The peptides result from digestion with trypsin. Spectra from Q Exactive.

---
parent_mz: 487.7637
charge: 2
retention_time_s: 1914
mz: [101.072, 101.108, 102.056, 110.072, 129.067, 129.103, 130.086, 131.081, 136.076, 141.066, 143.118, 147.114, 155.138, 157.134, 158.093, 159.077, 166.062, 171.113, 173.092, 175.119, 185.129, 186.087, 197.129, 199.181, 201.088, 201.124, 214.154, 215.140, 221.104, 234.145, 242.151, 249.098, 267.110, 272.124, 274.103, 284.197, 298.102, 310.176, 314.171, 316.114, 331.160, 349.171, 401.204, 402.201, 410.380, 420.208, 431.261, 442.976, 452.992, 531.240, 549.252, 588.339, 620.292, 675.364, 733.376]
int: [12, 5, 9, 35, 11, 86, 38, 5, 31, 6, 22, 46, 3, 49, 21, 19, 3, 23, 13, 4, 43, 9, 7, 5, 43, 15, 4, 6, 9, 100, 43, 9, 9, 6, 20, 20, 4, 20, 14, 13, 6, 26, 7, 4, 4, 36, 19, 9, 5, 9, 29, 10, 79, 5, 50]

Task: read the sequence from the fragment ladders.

Precursor: m/z 487.7637; charge: 2+; neutral mass: 973.513 Da.

y series, read from the C-terminus, beginning at water plus a proton (19.018):
y1 147.114: +128.096 = K
y2 234.145: +87.031 = S
y3 349.171: +115.026 = D
y4 420.208: +71.037 = A
y5 549.252: +129.044 = E
y6 620.292: +71.040 = A
y7 733.376: +113.084 = L/I
Going from the last y ion to the whole peptide (MH+): 241.14 = perhaps L/I + Q (order unknown)

Stepping through the b ions from the N-terminus, beginning from a proton (1.007):
b? 129.067: +128.060 = perhaps Q, or A + G (order unknown)
b? 242.151: +113.084 = L/I

Result: [gap 128.060]LLAEADSK, incomplete where a mass is shown. Each L may be isoleucine.

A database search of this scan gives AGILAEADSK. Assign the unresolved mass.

AG accounts for the 128.060 gap (calc. 128.059).
Whole peptide: calculated 973.508 Da, measured 973.513.

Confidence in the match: secure
Explained peaks: a2 at 101.072, immonium K at 101.108, immonium E at 102.056, b2 at 129.067, y1-H2O at 129.103, y1-NH3 at 130.086, int. GI-CO at 143.118, y1 at 147.114, int. LA-CO at 157.134, int. GI at 171.113, int. AE-CO at 173.092, int. LA at 185.129, int. AE at 201.088, a3 at 214.154, y2 at 234.145, b3 at 242.151, int. AEA at 272.124, int. ADS at 274.103, int. GIL at 284.197, int. EAD-H2O at 298.102, int. LAE at 314.171, int. EAD at 316.114, y3-H2O at 331.160, y3 at 349.171, y4-H2O at 402.201, y4 at 420.208, y5-H2O at 531.240, y5 at 549.252, y6 at 620.292, y7 at 733.376